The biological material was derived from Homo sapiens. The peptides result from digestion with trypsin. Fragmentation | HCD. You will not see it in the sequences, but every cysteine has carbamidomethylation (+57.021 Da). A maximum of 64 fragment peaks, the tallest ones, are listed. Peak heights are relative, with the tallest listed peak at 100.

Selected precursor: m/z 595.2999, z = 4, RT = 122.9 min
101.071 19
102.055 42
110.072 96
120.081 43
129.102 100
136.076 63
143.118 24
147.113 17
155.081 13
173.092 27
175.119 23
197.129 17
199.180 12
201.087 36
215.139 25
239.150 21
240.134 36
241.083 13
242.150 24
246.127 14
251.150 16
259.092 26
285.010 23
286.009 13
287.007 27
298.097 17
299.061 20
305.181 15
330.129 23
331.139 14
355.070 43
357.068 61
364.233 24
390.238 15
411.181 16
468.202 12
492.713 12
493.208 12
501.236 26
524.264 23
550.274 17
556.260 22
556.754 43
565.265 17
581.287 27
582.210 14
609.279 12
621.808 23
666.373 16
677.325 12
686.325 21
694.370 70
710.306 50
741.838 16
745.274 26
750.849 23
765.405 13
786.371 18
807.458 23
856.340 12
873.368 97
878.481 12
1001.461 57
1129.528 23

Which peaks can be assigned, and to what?
101.071 (imm Q), 102.055 (imm E), 110.072 (imm H), 129.102 (y1-H2O), 136.076 (imm Y), 147.113 (y1), 173.092 (int. AE-CO), 199.180 (a2), 201.087 (int. AE), 241.083 (int. EE-H2O), 242.150 (int. IQ), 251.150 (int. LH), 259.092 (int. EE), 298.097 (int. HC), 330.129 (int. AEE), 364.233 (b3), 411.181 (int. LHC), 468.202 (int. HCLG), 501.236 (y7++), 524.264 (b4), 550.274 (y4), 556.260 (y8-H2O++), 556.754 (y8-NH3++), 565.265 (y8++), 581.287 (y14+++), 621.808 (y9++), 666.373 (a6), 677.325 (y10-H2O++), 686.325 (y10++), 694.370 (b6), 710.306 (y5), 741.838 (y11-H2O++), 750.849 (y11++), 786.371 (y12++), 807.458 (b7), 856.340 (y6-NH3), 873.368 (y6), 878.481 (b8), 1001.461 (y7), 1129.528 (y8)

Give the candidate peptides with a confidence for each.
* ILHCLGLAEEIQKYCCSRK | very high

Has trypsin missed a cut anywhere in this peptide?
The sequence shows 2: after K13 and R18.

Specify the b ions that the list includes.
b3, b4, b6, b7 and b8.

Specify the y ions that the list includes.
y1, y4, y5, y6, y7, y8, y9, y10, y11, y12 and y14.

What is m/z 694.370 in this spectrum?
m/z 694.370: b6, the first 6 residues (ILHCLG), charge 1+.